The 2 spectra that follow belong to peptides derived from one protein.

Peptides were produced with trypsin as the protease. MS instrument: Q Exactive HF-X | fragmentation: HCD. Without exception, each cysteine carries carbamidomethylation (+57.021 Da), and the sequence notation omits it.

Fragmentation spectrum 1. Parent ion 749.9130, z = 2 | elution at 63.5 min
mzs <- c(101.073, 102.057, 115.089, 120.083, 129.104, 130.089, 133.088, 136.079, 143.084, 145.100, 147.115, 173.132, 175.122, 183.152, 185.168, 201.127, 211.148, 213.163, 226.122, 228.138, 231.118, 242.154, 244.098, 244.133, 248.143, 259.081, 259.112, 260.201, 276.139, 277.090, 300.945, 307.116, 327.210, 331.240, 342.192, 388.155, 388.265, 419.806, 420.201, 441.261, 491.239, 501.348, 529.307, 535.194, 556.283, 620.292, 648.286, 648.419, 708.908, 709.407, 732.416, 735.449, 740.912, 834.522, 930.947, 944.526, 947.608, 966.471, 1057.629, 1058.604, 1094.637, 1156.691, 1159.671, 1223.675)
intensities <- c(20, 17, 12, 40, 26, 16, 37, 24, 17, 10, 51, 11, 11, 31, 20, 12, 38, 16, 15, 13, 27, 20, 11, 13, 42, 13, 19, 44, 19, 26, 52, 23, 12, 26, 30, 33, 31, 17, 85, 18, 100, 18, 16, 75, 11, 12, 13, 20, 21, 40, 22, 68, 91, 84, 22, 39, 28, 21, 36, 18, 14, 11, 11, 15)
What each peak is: 147.115 [y1 +K], 260.201 [y2 +I], 331.240 [y3 +A], 388.265 [y4 +G], 501.348 [y5 +L], 648.419 [y6 +F], 735.449 [y7 +S], 834.522 [y8 +V], 947.608 [y9 +I], 1094.637 [y10 +M[Oxidation]], 276.139 [b2 +QF], 129.104 [y1-H2O], 130.089 [y1-NH3], 259.112 [b2-NH3], 388.155 [b3-NH3], 535.194 [b4-NH3], 648.286 [b5-NH3], 101.073 [a1], 248.143 [a2], 740.912 [precursor-H2O++], 185.168 [int(IV-CO)], 213.163 [int(IV)], 242.154 [int(LGA)], 259.081 [int(EM[Oxidation]-H2O)], 277.090 [int(EM[Oxidation])], 102.057 [imm(E)], 120.083 [imm(F)]
Ranked matches:
1. QFEM[Oxidation]IVSFLGAIK: 99%

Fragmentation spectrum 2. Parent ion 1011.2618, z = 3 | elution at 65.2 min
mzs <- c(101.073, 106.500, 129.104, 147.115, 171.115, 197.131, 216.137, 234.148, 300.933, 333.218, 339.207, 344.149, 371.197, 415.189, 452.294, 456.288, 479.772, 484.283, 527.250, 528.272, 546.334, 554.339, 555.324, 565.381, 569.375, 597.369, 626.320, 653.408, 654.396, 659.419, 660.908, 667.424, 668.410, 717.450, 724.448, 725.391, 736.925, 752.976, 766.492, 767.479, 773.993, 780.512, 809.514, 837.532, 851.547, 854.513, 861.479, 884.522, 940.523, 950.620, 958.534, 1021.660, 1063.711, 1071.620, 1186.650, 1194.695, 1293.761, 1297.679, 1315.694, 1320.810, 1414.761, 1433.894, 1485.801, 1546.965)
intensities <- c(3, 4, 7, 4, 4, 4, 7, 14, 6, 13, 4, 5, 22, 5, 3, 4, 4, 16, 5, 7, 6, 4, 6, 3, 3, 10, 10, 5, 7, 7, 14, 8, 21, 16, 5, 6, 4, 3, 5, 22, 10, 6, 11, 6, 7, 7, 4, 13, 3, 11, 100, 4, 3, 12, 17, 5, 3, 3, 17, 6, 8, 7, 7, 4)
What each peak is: 147.115 [y1 +K], 234.148 [y2 +S], 333.218 [y3 +V], 546.334 [y5 +NV], 659.419 [y6 +L], 861.479 [y8 +SD], 958.534 [y9 +P], 479.772 [y9++], 1071.620 [y10 +L], 1186.650 [y11 +D], 1315.694 [y12 +E], 1414.761 [y13 +V], 1485.801 [y14 +A], 371.197 [b3 +LEQ], 484.283 [b4 +I], 597.369 [b5 +L], 668.410 [b6 +A], 767.479 [b7 +V], 854.513 [b8 +S], 1320.810 [b12], 660.908 [b12++], 1433.894 [b13 +I], 717.450 [b13++], 773.993 [b14++ +I], 809.514 [b15++ +A], 129.104 [y1-H2O], 216.137 [y2-H2O], 940.523 [y9-H2O], 1297.679 [y12-H2O], 456.288 [a4], 569.375 [a5], 171.115 [int(AV)], 339.207 [int(PQL)], 344.149 [int(VED)], 415.189 [int(AVED)], 452.294 [int(PQLI)], 527.250 [int(PSDLN)], 565.381 [int(PQLII)], 626.320 [int(PSDLNV)], 101.073 [imm(Q)]
Ranked matches:
1. LEQILAVSKPQLIIAVEDLPSDLNVVSK: 99%

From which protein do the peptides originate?
D-alanine--D-alanyl carrier protein ligase (dltA, A0A1D2LZF9, Brochothrix thermosphacta).

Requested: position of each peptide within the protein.
QFEMIVSFLGAIK (62-74), LEQILAVSKPQLIIAVEDLPSDLNVVSK (91-118).

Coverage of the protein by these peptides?
Of the 505 residues in the protein, the peptides cover 41, or 8%.